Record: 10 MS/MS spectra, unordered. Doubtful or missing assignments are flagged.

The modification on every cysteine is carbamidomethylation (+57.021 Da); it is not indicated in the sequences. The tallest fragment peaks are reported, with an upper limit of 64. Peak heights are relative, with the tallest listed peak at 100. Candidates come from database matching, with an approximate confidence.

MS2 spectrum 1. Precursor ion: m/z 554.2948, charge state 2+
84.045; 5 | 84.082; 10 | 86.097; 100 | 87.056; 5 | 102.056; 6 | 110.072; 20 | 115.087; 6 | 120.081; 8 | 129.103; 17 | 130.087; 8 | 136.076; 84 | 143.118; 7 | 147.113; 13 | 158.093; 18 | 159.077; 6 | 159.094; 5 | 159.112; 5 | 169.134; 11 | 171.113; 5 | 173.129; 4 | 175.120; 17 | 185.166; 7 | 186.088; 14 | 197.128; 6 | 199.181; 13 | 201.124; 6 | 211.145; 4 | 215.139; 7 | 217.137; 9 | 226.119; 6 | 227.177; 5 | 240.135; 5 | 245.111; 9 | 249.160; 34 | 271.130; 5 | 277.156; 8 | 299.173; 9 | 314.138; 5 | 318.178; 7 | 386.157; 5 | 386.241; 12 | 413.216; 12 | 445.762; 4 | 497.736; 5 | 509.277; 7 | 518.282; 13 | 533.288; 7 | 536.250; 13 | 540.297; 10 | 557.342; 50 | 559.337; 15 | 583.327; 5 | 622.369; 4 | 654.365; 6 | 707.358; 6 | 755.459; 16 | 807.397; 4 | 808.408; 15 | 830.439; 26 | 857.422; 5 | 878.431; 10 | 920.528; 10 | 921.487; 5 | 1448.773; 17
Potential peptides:
1) SVLDRTASMK (more likely than not)
Precursor neutral mass: 1106.575 Da
Assignments:
mz,ion
84.082,imm. K-NH3
86.097,imm. L/I
129.103,y(1)-H2O
130.087,y(1)-NH3
147.113,y(1)
159.112,a(2)
277.156,b(5)-H2O(2+)
654.365,b(6)-H2O
808.408,y(7)
830.439,b(8)
921.487,y(8)

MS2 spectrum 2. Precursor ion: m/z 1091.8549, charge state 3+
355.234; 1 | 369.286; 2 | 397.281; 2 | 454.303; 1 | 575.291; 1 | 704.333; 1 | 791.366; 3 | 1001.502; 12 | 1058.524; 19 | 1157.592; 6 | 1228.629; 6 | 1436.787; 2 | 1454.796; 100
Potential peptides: unknown
Precursor neutral mass: 3272.543 Da

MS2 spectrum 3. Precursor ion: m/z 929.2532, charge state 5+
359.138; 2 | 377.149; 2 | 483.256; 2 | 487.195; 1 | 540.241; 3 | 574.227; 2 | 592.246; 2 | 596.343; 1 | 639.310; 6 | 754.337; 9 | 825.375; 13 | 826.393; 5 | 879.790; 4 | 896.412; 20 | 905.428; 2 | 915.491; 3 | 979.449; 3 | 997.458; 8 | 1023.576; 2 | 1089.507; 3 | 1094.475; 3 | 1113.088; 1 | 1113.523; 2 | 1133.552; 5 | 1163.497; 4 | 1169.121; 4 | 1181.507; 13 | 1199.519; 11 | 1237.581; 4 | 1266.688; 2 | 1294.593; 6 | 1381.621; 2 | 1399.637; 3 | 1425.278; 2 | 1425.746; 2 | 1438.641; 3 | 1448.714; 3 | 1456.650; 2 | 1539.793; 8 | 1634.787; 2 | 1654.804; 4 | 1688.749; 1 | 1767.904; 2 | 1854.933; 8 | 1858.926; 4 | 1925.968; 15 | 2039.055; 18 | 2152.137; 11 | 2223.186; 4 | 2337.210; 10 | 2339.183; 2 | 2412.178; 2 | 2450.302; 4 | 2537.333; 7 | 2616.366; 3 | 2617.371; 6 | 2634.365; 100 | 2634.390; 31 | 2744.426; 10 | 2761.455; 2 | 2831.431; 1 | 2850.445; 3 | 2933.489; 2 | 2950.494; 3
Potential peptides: no reliable match
Precursor neutral mass: 4641.230 Da

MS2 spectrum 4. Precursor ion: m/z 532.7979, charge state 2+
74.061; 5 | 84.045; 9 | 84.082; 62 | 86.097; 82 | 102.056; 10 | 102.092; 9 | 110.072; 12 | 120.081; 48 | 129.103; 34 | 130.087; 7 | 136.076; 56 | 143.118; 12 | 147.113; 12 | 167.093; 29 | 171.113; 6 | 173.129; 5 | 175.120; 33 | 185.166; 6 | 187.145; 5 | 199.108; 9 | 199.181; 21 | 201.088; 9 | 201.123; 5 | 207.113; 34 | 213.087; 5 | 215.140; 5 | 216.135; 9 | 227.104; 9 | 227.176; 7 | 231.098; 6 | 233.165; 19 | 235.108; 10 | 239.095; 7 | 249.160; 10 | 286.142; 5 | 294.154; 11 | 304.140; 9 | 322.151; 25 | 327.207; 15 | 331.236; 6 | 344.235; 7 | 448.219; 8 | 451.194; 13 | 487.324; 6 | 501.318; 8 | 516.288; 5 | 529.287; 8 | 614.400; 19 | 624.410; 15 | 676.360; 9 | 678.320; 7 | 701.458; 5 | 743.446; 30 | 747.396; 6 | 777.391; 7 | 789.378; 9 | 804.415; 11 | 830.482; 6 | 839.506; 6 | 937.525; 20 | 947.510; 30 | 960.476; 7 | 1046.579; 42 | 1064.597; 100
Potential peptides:
1) AYETIGVLAK (about even)
Precursor neutral mass: 1063.581 Da
Assignments:
mz,ion
74.061,imm. T
84.045,imm. E-H2O
84.082,imm. K-NH3
86.097,imm. L/I
102.056,imm. E
129.103,y(1)-H2O
130.087,y(1)-NH3
136.076,imm. Y
147.113,y(1)
201.123,y(2)-NH3
207.113,a(2)
235.108,b(2)
331.236,y(3)
487.324,y(5)
701.458,y(7)
1064.597,precursor

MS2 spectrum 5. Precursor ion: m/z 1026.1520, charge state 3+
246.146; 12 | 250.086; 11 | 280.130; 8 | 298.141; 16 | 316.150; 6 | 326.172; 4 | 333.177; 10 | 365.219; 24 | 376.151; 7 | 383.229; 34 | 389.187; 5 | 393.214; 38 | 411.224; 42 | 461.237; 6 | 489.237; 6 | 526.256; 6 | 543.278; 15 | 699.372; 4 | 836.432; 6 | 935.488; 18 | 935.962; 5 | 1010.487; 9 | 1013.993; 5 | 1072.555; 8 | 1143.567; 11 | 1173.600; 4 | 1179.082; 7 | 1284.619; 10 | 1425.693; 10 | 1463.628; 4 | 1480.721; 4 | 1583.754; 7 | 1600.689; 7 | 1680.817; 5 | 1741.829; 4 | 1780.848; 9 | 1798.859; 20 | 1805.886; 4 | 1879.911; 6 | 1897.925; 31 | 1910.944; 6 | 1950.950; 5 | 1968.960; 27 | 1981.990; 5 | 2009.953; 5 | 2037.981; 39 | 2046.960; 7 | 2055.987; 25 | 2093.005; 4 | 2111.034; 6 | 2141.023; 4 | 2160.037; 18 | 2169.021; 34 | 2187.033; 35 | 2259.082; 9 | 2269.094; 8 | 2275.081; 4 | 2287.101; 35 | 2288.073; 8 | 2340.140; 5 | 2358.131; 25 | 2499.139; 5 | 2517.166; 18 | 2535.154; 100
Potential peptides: unknown
Precursor neutral mass: 3075.434 Da

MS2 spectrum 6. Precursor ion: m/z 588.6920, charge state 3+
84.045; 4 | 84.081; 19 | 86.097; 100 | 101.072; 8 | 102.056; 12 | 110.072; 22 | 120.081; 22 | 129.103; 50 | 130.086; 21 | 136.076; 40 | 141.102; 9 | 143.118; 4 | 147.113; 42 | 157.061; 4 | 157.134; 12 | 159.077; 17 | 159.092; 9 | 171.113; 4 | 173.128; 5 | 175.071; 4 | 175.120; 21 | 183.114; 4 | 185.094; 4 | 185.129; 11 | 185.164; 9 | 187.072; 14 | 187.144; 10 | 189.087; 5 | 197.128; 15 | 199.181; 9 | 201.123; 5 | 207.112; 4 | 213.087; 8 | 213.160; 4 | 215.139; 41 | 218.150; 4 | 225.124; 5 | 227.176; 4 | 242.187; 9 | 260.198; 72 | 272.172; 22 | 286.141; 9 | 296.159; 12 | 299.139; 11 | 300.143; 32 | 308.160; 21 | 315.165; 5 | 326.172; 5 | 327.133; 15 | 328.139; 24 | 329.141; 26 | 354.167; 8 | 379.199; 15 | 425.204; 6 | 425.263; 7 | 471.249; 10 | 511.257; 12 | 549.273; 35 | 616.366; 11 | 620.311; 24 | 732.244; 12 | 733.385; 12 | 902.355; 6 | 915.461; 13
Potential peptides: not identified
Precursor neutral mass: 1763.054 Da

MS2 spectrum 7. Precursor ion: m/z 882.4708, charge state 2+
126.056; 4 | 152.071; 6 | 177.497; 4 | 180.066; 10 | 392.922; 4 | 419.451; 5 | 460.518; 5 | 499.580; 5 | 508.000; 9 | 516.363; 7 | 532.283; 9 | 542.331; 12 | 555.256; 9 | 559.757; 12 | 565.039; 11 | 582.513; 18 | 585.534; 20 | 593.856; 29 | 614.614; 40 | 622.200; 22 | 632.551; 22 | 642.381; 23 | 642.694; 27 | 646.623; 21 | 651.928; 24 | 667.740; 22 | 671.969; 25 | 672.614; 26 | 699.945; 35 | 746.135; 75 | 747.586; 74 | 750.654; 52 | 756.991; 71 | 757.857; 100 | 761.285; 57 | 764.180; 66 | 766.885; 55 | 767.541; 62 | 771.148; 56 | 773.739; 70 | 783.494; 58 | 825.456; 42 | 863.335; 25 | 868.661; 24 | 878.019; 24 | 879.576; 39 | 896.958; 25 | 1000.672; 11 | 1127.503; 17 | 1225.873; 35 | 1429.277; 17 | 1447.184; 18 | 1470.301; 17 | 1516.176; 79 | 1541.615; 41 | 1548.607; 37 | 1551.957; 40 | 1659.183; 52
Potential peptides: not identified
Precursor neutral mass: 1762.927 Da

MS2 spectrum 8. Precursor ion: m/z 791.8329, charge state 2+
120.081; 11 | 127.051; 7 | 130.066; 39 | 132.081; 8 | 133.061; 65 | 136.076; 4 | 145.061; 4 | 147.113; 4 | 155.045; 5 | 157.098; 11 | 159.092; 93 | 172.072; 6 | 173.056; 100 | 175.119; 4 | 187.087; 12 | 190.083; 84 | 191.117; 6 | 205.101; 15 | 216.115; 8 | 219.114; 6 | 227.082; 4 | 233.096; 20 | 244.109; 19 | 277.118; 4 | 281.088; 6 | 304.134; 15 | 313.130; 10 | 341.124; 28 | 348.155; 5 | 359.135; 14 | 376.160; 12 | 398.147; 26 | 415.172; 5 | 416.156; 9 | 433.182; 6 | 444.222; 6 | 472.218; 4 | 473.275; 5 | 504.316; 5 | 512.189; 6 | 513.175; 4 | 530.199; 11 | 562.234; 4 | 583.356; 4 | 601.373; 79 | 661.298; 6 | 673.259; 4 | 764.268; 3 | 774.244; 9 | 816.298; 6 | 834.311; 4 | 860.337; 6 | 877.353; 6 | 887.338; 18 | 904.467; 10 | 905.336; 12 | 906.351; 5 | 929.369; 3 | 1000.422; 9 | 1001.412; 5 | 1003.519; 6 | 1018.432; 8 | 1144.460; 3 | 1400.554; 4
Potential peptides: no peptide assigned
Precursor neutral mass: 1581.651 Da

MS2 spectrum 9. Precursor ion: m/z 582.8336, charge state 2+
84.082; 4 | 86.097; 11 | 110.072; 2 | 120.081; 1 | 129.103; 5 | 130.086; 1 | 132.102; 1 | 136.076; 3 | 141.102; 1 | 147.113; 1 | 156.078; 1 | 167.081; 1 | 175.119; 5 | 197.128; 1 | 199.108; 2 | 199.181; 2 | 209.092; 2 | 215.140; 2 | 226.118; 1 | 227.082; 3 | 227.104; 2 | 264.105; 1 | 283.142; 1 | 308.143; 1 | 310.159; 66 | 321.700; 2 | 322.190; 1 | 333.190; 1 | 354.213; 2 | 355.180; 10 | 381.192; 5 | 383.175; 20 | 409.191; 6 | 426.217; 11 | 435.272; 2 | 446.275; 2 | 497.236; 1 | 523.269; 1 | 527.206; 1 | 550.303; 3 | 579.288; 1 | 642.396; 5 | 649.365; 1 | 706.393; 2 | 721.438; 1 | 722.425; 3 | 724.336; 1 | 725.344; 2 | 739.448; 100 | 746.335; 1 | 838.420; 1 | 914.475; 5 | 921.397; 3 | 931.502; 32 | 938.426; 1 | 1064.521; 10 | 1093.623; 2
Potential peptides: not identified
Precursor neutral mass: 1163.653 Da

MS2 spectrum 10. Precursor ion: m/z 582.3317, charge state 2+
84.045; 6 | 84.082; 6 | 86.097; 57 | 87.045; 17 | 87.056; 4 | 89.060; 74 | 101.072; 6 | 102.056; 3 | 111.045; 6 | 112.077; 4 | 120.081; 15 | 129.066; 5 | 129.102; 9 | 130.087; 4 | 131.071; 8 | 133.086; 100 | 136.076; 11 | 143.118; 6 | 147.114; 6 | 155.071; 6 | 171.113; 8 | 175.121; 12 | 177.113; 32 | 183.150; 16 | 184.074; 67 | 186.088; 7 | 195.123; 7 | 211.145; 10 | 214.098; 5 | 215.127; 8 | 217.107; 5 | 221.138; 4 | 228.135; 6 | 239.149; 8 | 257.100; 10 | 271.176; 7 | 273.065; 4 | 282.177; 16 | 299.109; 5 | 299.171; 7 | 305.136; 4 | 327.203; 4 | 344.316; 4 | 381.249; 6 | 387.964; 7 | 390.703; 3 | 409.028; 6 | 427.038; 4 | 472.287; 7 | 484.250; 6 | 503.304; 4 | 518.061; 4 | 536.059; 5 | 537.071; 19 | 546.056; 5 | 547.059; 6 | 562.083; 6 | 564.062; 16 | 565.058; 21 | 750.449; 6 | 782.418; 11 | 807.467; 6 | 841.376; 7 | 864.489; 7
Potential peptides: not identified
Precursor neutral mass: 1162.649 Da

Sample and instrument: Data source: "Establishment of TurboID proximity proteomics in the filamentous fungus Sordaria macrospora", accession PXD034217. Derived from Sordaria macrospora. The peptides result from digestion with trypsin. Data were collected on Q Exactive HF. These are deconvoluted peaks, so an ion of higher charge, the precursor included, can appear at its 1+ m/z.